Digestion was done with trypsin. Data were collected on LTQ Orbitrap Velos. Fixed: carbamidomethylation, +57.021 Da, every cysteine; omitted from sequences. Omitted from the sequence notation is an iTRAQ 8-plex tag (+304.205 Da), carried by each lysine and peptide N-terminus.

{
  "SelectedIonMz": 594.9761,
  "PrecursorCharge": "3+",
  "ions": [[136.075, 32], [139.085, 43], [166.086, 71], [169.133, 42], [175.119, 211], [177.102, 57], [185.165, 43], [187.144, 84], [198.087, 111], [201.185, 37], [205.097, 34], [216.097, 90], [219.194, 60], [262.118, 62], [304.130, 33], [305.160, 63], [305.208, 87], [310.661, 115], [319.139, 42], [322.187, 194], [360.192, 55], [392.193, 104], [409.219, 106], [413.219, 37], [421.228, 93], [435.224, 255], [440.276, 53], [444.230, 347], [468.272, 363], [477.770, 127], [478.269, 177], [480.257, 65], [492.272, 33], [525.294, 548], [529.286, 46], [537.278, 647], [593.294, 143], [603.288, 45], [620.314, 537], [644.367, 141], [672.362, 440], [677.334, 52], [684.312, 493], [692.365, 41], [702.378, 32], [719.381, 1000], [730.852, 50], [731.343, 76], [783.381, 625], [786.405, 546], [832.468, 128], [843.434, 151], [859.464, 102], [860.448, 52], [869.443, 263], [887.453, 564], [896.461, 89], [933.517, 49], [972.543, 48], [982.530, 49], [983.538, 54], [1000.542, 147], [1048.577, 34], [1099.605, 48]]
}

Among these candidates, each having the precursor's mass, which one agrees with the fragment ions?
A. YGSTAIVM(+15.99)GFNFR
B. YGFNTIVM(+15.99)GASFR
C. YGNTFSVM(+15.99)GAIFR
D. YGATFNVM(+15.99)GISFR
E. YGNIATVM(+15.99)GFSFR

Choice B (YGFNTIVM(+15.99)GASFR). Matched b and y ions per candidate: 4 for A, 16 for B, 6 for C, 6 for D and 5 for E.

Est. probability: 99%
Matched peaks: 175.119 is y1, 322.187 is y2, 409.219 is y3, 480.257 is y4, 537.278 is y5, 684.312 is y6, 783.381 is y7, 392.193 is y7++, 896.461 is y8, 468.272 is b1, 525.294 is b2, 672.362 is b3, 786.405 is b4, 887.453 is b5, 1000.542 is b6, 1099.605 is b7, 305.160 is y2-NH3, 620.314 is y6-CH4SO, 719.381 is y7-CH4SO, 360.192 is y7-CH4SO++, 832.468 is y8-CH4SO, 933.517 is y9-CH4SO, 869.443 is b5-H2O, 982.530 is b6-H2O, 440.276 is a1, 644.367 is a3, 859.464 is a5, 972.543 is a6, 177.102 is internal GF-CO, 198.087 is internal NT-H2O, 205.097 is internal GF, 216.097 is internal NT, 262.118 is internal FN, 304.130 is internal VM(+15.99)G, 319.139 is internal GFN, 136.075 is immonium Y, 983.538 is b6-H2O isotope